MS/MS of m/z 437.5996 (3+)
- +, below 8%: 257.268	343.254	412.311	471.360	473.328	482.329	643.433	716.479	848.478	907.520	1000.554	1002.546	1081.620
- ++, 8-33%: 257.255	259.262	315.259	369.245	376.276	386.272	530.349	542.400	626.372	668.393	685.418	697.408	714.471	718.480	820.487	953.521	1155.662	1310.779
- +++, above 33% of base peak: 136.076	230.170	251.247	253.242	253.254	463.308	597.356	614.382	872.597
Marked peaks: y1 +K(+229.16) at 376.276, y2 +S at 463.308, y3 +Y at 626.372, y4 +A at 697.408, b1 +(+229.16)-R at 386.272, b3 +LD at 614.382, b4 +A at 685.418, b5 +Y at 848.478, b2-NH3 at 482.329, b3-NH3 at 597.356, b4-NH3 at 668.393, a2 at 471.360, a5 at 820.487, prec at 1310.779, imm Y at 136.076, tag ion at 230.170
Likeliest peptide: (+229.16)-RLDAYSK(+229.16), near certain, 99%
Mods: a TMT 6/10/11-plex tag on the N-terminus and a TMT 6/10/11-plex tag on K7
Monoisotopic mass: 1309.7760 Da
Precursor error: +0.8 ppm
Bond coverage: 5 of 6
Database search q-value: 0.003
Protein: VWFD domain-containing protein (MGAL_10B092382A, A0A8B6HNF8)
Residues: 2390-2396
Cleavage: one end was not made by the enzyme
Order taken from the database: L2-D3

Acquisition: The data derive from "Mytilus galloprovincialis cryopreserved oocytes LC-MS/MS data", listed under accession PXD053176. Sample origin: Mytilus galloprovincialis. Sample conditions: material: oocytes; multiplexed conditions: seawater control, DMSO 1.5 M, ethylene glycol 1.5 M, each cryoprotectant with flash freezing or monitored slow freezing; fraction: 6. Digestion protease: trypsin. What were the spectra measured on? LTQ Orbitrap Elite.